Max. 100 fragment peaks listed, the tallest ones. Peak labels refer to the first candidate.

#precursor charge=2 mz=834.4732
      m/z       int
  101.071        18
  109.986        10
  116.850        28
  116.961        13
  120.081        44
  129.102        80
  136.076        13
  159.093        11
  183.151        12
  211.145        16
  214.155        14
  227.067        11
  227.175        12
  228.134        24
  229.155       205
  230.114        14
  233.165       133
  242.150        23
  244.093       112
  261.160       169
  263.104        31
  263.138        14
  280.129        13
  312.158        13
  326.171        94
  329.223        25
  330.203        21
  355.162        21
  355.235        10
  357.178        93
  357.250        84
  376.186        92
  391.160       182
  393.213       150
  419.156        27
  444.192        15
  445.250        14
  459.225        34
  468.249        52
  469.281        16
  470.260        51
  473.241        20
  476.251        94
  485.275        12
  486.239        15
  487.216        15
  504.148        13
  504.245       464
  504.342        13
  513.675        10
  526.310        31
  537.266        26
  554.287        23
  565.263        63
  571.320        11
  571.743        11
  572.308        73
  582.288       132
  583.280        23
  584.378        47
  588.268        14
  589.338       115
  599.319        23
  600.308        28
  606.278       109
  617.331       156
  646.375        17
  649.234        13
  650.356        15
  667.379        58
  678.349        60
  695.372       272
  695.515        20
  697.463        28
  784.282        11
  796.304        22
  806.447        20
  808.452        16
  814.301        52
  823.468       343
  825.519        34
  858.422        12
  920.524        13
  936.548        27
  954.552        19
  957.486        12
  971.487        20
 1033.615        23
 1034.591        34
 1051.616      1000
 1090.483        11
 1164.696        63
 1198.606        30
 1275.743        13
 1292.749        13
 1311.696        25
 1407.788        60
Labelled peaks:
1051.616,y10
504.245,b4
229.155,y2
391.160,FDQ internal
261.160,b2
617.331,b5
233.165,a2
582.288,PEGALN internal
589.338,a5
244.093,DQ internal
476.251,a4
357.178,DQI internal
376.186,b3
357.250,y3
1164.696,y11
1407.788,y13
468.249,QIPE internal
584.378,y5
120.081,imm(F)
1034.591,y10-NH3
825.519,y8
263.104,FD internal
526.310,y10++
1198.606,b11
600.308,b5-NH3
697.463,y6
936.548,y9-H2O
1311.696,b12
228.134,LN internal
1033.615,y10-H2O
242.150,QI internal
599.319,b5-H2O
355.162,PEGA internal
971.487,b9
954.552,y9
101.071,imm(Q)
211.145,y2-H2O
487.216,b4-NH3
486.239,b4-H2O
214.155,QI-CO internal
1292.749,y12
1275.743,y12-NH3
Top candidate: IFDQIPEGALNIKPI - 0.99
Modified residues: none; Mass error: +1.5 ppm; Explained intensity: 65%; Bond coverage: 11 of 14; Source protein: sulfate adenylyltransferase (SAMN02745219_03055, A0A1M6L4S9); Residues: 316-330; Observed mass: 1666.932 Da; Peptide ends: one end was not made by the enzyme

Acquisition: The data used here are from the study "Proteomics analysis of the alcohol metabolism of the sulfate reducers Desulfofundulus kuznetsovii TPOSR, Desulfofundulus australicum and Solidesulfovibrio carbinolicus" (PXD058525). Recorded for this sample: organism: Desulfofundulus kuznetsovii; strain: TPOSR; material: cells; genotype: wild type; treatment: electron donor: butanol; dose: 5 mM; medium: sulfate basal medium with cobalt and vitamin B12; time: mid-exponential phase; setting: 55 °C. Protein cleavage by trypsin. Data were collected with HCD fragmentation on Orbitrap Exploris 480.